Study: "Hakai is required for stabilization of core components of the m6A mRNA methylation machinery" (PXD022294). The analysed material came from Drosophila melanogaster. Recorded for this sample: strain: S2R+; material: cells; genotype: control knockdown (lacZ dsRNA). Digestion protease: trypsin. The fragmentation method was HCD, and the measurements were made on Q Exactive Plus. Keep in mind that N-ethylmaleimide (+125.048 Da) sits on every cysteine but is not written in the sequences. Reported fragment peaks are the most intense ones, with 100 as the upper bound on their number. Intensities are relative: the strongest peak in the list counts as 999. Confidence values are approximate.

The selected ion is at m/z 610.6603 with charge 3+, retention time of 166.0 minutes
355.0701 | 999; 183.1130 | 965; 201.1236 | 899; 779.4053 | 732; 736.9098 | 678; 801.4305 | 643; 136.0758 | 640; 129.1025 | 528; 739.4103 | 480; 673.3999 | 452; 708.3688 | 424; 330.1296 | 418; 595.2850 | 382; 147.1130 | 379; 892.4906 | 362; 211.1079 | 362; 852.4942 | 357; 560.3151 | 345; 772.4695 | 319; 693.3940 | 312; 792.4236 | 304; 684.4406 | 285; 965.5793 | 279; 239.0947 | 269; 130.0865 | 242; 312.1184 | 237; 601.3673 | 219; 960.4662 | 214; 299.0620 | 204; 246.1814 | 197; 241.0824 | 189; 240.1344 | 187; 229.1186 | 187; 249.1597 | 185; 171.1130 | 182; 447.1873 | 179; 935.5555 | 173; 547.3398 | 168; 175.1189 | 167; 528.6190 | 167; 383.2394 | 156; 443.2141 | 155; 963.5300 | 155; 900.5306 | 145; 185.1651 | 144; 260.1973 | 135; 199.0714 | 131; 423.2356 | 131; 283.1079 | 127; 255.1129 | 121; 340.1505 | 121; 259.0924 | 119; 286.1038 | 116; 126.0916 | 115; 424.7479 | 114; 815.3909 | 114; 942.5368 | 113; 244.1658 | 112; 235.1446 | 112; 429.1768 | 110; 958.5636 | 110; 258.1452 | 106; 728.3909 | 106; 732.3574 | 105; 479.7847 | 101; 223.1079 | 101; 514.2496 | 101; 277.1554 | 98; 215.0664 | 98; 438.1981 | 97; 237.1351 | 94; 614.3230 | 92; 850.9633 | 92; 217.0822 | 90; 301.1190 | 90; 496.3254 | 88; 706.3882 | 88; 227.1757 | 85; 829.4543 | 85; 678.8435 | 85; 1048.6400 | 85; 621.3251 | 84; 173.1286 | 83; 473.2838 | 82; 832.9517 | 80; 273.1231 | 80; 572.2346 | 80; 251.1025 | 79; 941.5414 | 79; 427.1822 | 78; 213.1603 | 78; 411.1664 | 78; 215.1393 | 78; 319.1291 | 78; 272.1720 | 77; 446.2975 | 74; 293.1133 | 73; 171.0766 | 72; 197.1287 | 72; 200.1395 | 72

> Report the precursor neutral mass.
The calculation (m/z − 1.00728) × 3 returns 1828.959 Da.

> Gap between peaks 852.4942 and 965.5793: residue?
The interval measures 113.0851 and matches leucine or isoleucine (L/I), residue mass 113.0841.

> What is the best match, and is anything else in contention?
EVESYEKLLENLHVK - confident

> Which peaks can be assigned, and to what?
147.11 = y1, 246.18 = y2, 383.24 = y3, 496.33 = y4, 739.41 = y6, 852.49 = y7, 965.58 = y8, 547.34 = y9^2, 693.39 = y11^2, 736.91 = y12^2, 801.43 = y13^2, 850.96 = y14^2, 229.12 = b2, 129.10 = y1-18, 130.09 = y1-17, 728.39 = y12-17^2, 792.42 = y13-18^2, 211.11 = b2-18, 340.15 = b3-18, 427.18 = b4-18, 960.47 = b8-18, 201.12 = a2, 136.08 = imm(Y)

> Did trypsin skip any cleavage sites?
No cut occurred after K7, so the count is 1.